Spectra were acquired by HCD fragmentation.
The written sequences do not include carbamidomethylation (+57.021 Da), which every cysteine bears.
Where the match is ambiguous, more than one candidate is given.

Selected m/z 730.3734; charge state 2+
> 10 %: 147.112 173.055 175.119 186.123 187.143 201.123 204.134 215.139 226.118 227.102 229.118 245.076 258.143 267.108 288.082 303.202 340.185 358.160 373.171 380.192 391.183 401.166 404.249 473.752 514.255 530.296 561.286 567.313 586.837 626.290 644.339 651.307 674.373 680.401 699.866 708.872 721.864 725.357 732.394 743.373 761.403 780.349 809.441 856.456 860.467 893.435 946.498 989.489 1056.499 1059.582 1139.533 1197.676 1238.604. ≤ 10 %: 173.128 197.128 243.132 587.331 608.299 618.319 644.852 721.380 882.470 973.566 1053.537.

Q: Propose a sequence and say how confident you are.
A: (+43.01)-EDLIHEIYTVGK
Reliability: firm

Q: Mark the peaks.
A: 147.112 = y1, 204.134 = y2, 303.202 = y3, 404.249 = y4, 567.313 = y5, 680.401 = y6, 809.441 = y7, 946.498 = y8, 473.752 = y8²⁺, 1059.582 = y9, 530.296 = y9²⁺, 586.837 = y10²⁺, 173.055 = b1, 288.082 = b2, 401.166 = b3, 514.255 = b4, 651.307 = b5, 780.349 = b6, 893.435 = b7, 1056.499 = b8, 186.123 = y2-H2O, 1139.533 = b9-H2O, 1238.604 = b10-H2O, 373.171 = a3, 721.864 = parent-NH3²⁺, 173.128 = TV-CO internal, 201.123 = TV internal, 215.139 = EI-CO internal, 229.118 = DL internal, 243.132 = EI internal, 258.143 = TVG internal, 267.108 = HE internal, 380.192 = IHE internal

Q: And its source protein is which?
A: Large ribosomal subunit protein uL30 (RPL7, P18124), residues 188 to 199.

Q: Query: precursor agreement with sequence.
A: The theoretical value, m/z 730.3750, yields a relative error of -2.2 ppm.

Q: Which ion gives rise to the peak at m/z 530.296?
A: m/z 530.296 is assigned as y9²⁺, that is, the last 9 residues (IHEIYTVGK), charge 2+.

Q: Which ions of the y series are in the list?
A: y1, y2, y3, y4, y5, y6, y7, y8, y9 and y10.